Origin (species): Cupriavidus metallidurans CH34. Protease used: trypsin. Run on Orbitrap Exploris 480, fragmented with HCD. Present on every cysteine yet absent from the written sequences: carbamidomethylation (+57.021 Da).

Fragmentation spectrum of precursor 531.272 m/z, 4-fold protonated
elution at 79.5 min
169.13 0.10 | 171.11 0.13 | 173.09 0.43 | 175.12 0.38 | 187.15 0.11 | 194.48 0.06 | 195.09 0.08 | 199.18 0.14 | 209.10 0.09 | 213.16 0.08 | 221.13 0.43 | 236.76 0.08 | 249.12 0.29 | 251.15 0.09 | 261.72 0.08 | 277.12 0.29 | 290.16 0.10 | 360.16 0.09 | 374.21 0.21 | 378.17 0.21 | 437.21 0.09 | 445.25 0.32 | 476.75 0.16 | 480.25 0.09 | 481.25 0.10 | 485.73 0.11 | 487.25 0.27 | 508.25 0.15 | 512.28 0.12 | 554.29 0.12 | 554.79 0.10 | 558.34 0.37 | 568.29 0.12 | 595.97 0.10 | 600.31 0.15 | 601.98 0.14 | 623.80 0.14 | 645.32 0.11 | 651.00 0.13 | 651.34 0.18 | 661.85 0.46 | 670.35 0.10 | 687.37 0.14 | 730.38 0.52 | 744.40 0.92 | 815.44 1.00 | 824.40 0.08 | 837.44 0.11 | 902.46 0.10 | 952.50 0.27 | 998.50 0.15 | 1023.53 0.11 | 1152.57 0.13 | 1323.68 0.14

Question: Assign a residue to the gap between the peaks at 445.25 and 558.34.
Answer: Observed 113.09, residue mass 113.08, matched to leucine or isoleucine (L/I).

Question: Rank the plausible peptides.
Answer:
#1 ATFETLHGLEAHAGELAAQR: 99%

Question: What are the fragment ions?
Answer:
  171.11 int. GL
  173.09 b2
  175.12 y1
  195.09 int. HG
  209.10 int. AH
  221.13 int. TF-28
  249.12 int. TF
  251.15 int. LH
  277.12 int. FE
  360.16 int. TFE-18
  374.21 y3
  378.17 int. TFE
  437.21 int. HGLE
  445.25 y4
  476.75 y9(2+)
  487.25 y14(3+)
  512.28 y10(2+)
  558.34 y5
  645.32 b6-18
  661.85 y13(2+)
  670.35 y6-17
  687.37 y6
  730.38 y14(2+)
  744.40 y7
  815.44 y8
  837.44 y16(2+)
  952.50 y9
  1023.53 y10
  1152.57 y11

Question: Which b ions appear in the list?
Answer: b2.

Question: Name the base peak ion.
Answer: The peak at m/z 815.44 belongs to y8, i.e. the last 8 residues (AGELAAQR), charge 1+.